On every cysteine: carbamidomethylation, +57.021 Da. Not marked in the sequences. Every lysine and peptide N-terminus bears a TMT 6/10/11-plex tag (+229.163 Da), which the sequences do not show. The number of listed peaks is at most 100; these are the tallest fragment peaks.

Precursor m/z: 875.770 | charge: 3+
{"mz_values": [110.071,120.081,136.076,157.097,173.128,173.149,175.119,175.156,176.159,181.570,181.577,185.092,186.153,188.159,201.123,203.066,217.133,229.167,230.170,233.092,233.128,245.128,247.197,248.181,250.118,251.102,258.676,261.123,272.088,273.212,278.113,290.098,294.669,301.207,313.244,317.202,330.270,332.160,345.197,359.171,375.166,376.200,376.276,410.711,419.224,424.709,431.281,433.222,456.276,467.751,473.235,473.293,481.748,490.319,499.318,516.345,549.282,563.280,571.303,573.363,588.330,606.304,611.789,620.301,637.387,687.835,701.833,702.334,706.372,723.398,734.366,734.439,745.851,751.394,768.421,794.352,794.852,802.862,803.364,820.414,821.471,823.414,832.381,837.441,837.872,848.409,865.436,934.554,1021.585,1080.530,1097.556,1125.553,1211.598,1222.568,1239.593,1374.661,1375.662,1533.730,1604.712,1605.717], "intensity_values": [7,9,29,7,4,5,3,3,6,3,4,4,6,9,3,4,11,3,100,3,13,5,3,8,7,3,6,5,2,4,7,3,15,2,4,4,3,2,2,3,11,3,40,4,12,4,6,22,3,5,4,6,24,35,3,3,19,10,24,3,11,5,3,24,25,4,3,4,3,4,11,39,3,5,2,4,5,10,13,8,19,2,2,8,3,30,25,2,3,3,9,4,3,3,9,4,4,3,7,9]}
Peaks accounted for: 230.170 tag ion, 376.276 y1, 734.439 y4, 490.319 y2, 848.409 b5-NH3, 136.076 imm Y, 865.436 b5, 637.387 y3, 481.748 b6^2, 571.303 b3-NH3, 620.301 b8^2, 433.222 b5^2, 821.471 y5, 294.669 b3^2, 803.364 b11^2 isotope, 233.128 internal PY-CO, 217.133 internal PF-CO, 588.330 b3, 375.166 internal YNP, 734.366 b4-NH3, 802.862 b11^2, 563.280 b7^2, 1097.556 a7, 1239.593 b8, 1605.717 b11 isotope, 120.081 imm F, 837.441 a5, 278.113 internal YN, 157.097 internal SP-CO, 250.118 internal YN-CO, 1604.712 b11, 473.293 y2-NH3, 245.128 internal PF, 261.123 internal PY, 794.852 b11-NH3^2 isotope, 751.394 b4, 1125.553 b7, 317.202 b1, 424.709 b5-NH3^2, 173.128 internal SI-CO, 794.352 b11-NH3^2, 702.334 b9^2 isotope, 473.235 b6-NH3^2, 203.066 internal SD, 723.398 a4, 185.092 internal SP, 701.833 b9^2, 233.092 internal YS-H2O, 1222.568 b8-NH3, 1211.598 a8, 376.200 b4^2, 290.098 internal SDS, 611.789 b8-NH3^2, 359.171 internal PFN, 1021.585 y7, 456.276 b2-NH3, 201.123 internal SI, 251.102 internal YS, 837.872 b12-NH3^2, 823.414 y12-H2O^2, 332.160 internal SPF, 272.088 internal SDS-H2O, 934.554 y6
Best candidate: SRDYNPYNYSDSISPFNK
Match probability: 99%
Not ruled out: none
Modified residues: only the fixed ones | Theoretical neutral mass: 2624.2913 Da | Share of listed intensity explained: 81% | Backbone bonds with an ion: 15 of 17 | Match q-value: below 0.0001 | Source protein: CLIP-associating protein 2 (Clasp2, Q8BRT1) | Location: 1008-1025 | Stretches of unproven order: R2-D3, S10-D11

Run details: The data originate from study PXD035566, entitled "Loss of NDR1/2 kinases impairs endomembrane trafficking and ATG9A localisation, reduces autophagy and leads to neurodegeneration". Organism of origin: Mus musculus. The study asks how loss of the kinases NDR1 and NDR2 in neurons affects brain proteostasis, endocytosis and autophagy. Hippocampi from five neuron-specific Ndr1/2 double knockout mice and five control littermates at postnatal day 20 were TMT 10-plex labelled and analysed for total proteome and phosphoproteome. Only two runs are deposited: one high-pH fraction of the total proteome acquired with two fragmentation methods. The sample: strain: C57BL/6J background; material: hippocampus; time: postnatal day 20; extract: total proteome (phospho-enrichment flow-through), high-pH reversed-phase fraction; tmt mix: 5 control and 5 Ndr1/2 double knockout hippocampi; fraction: high-pH fraction 4. The digestion used trypsin. Acquisition: HCD on Orbitrap Eclipse.